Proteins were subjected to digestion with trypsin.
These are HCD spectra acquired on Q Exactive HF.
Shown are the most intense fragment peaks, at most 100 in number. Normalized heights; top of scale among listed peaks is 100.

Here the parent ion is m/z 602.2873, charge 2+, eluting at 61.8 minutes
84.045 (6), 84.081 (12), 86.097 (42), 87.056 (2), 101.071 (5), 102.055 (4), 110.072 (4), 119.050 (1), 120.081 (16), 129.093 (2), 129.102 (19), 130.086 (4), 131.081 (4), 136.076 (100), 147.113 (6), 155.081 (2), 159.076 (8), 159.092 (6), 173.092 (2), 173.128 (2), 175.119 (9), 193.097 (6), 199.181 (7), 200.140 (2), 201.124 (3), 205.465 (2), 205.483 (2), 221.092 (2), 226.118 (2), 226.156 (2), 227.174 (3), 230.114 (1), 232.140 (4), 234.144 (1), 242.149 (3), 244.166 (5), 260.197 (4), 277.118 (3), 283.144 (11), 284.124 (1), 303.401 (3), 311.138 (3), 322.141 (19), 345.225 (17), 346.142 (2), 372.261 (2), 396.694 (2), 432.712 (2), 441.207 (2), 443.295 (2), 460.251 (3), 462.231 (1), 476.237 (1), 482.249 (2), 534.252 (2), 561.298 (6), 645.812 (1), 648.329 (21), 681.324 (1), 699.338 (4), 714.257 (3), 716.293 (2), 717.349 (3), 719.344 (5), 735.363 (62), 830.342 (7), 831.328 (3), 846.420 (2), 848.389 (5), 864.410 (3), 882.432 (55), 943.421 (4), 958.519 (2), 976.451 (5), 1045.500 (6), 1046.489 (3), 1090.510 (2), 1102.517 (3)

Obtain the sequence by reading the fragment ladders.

Precursor neutral mass is 1202.560 Da (m/z 602.2873, charge state 2+).

Here is the y series, read from the C-terminus and starting from water plus a proton (19.018):
y1 175.119: +156.101 = R
y2 232.140: +57.021 = G
y3 345.225: +113.085 = L/I
y4 460.251: +115.026 = D
y5 561.298: +101.047 = T
y6 648.329: +87.031 = S
y7 735.363: +87.034 = S
y8 882.432: +147.069 = F
y9 1045.500: +163.068 = Y
y10 1102.517: +57.017 = G
Gap between the last y ion and the whole peptide (MH+): 101.05 = T

b ions, from the N-terminus, starting at a proton (1.007):
b2 159.076: +158.069 = perhaps A + S, or G + T (order unknown)
b3 322.141: +163.065 = Y

Matched to TGYFSSTDLGR, 1202.557 Da calc. Caveat: nothing in these steps tells L from I.

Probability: 99%
Identified fragments: 175.12 = y1; 232.14 = y2; 345.23 = y3; 460.25 = y4; 561.30 = y5; 648.33 = y6; 735.36 = y7; 882.43 = y8; 1045.50 = y9; 1102.52 = y10; 159.08 = b2; 322.14 = b3; 717.35 = y7-H2O; 864.41 = y8-H2O; 432.71 = y8-H2O²⁺; 131.08 = a2; 193.10 = internal GY-CO; 221.09 = internal GY; 283.14 = internal YF-CO; 311.14 = internal YF; 86.10 = imm. L/I; 120.08 = imm. F; 136.08 = imm. Y